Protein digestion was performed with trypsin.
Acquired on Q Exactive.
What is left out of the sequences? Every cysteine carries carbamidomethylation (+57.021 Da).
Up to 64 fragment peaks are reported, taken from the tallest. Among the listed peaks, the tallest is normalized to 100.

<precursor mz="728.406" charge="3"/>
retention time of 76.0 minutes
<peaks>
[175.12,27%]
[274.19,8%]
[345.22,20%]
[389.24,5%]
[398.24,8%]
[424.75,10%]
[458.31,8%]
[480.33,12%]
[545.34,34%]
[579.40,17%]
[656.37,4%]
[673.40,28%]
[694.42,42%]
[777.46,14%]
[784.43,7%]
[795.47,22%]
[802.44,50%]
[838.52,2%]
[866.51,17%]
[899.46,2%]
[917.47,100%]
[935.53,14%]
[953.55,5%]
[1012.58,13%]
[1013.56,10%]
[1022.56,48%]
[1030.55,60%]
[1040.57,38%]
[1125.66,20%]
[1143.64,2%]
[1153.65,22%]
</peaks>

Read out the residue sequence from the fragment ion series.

The precursor is at m/z 728.406, its charge is 3+, and its neutral mass is 2182.196 Da.

Reading the y ions from the C-terminus, with water plus a proton (19.018) as the start:
y1 175.12: +156.10 = R
y2 274.19: +99.07 = V
y3 345.22: +71.03 = A
y4 458.31: +113.09 = L/I
y5 545.34: +87.03 = S
y6 673.40: +128.06 = Q
y7 802.44: +129.04 = E
y8 917.47: +115.03 = D
y9 1030.55: +113.08 = L/I
y10 1143.64: +113.09 = L/I
Subtract the last y ion from the whole peptide (MH+): 1039.56 = an unassigned stretch

b ladder as read from the N-terminus, with a proton (1.007) as the base:
b? 480.33: +479.32 = an unassigned stretch
b? 579.40: +99.07 = V
b? 694.42: +115.02 = D
b? 795.47: +101.05 = T
b? 866.51: +71.04 = A
b? 953.55: +87.04 = S
b? 1040.57: +87.02 = S
b? 1153.65: +113.08 = L/I

What the steps support is <479.32>VDTASSLLDEQSLAVR; they leave the rest open. I and L are not distinguished.

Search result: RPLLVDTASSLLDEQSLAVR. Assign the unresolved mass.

The gap of 479.32 is RPLL, calculated 479.322.
Its calculated mass is 2182.196 Da, and the precursor gives 2182.196.

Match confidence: 99%
Peak assignments:
mz,ion
175.12,y1
274.19,y2
345.22,y3
458.31,y4
545.34,y5
673.40,y6
802.44,y7
917.47,y8
1030.55,y9
1143.64,y10
480.33,b4
579.40,b5
694.42,b6
795.47,b7
398.24,b7^2
866.51,b8
953.55,b9
1040.57,b10
1153.65,b11
656.37,y6-NH3
784.43,y7-H2O
899.46,y8-H2O
777.46,b7-H2O
389.24,b7-H2O^2
424.75,b8-H2O^2
935.53,b9-H2O
1022.56,b10-H2O
1012.58,a10
1125.66,a11